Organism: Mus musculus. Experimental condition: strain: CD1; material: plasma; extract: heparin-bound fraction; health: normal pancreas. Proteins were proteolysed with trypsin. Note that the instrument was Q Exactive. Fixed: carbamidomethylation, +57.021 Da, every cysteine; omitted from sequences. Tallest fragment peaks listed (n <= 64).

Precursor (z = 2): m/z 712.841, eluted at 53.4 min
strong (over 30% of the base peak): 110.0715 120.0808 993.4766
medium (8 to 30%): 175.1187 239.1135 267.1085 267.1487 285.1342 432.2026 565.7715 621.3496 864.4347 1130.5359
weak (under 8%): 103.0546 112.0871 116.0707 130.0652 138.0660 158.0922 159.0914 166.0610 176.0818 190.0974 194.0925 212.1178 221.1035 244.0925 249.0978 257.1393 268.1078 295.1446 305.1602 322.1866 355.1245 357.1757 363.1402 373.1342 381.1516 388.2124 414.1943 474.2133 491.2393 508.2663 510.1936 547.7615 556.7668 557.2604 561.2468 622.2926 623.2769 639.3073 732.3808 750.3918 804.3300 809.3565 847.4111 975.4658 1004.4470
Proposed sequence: FFHENELWFR
Posterior probability: 99%
Mods: none | Molecular formula: C70H89N17O16 | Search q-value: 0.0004 | Residues whose order the peaks leave open: none
Fragment ions: y1 175.12 | y2 322.19 | y3 508.27 | y4 621.35 | y5 750.39 | y6 864.43 | y7 993.48 | y8 1130.54 | y8++ 565.77 | y9++ 639.31 | b2 295.14 | b3 432.20 | b4 561.25 | b6 804.33 | y1-NH3 158.09 | y2-NH3 305.16 | y3-NH3 491.24 | y5-H2O 732.38 | y6-NH3 847.41 | y7-H2O 975.47 | y8-H2O++ 556.77 | y8-NH3++ 557.26 | b3-H2O 414.19 | a2 267.15 | HE-CO internal 239.11 | EN internal 244.09 | HE-H2O internal 249.10 | FH-CO internal 257.14 | HE internal 267.11 | FH internal 285.13 | ENE-H2O internal 355.12 | NEL internal 357.18 | HEN-H2O internal 363.14 | ENE internal 373.13 | HEN internal 381.15 | HENE internal 510.19 | imm. H 110.07 | imm. R-NH3 112.09 | imm. F 120.08 | imm. W 159.09